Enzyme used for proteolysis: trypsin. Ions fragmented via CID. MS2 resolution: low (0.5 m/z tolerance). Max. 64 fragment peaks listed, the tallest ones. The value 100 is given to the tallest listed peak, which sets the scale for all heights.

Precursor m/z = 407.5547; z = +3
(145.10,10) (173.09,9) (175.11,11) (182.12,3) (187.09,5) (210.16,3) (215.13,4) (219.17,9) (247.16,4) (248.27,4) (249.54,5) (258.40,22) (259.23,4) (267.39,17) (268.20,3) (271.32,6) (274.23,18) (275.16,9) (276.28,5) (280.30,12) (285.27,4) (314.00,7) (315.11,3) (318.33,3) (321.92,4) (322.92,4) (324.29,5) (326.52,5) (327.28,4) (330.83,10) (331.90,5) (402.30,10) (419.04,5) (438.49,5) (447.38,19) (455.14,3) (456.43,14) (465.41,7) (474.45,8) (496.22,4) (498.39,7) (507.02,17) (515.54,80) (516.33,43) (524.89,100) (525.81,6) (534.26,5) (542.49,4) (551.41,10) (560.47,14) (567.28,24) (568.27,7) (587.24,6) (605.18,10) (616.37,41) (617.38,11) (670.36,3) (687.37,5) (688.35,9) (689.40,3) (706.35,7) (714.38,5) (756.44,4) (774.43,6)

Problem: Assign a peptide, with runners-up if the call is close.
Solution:
  TAHHSATLQVR [high]

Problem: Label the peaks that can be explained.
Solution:
a2 145.10
b2 173.09
y1 175.11
y2 274.23
y3 402.30
b4 or y8-H2O 2+ 447.38
y8 2+ 456.43
b9 2+ 474.45
y4 515.54
y9 2+ 524.89
b5 534.26
y10-H2O 2+ 551.41
y10 2+ 560.47
b6-H2O 587.24
b6 605.18
y5 616.37
y5 isotope 617.38
y6 687.37
b7-H2O 688.35
b7-H2O isotope 689.40
b7 706.35
y7 774.43

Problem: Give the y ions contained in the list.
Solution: y1, y2, y3, y4, y5, y6, y7, y8, y9 and y10.

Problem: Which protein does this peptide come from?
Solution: Uncharacterized protein (Bd2852, Q6MJC8, Bdellovibrio bacteriovorus), residues 4 to 14.

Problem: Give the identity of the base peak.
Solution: At m/z 524.89 the ion is y9 2+, which denotes the last 9 residues (HHSATLQVR), charge 2+.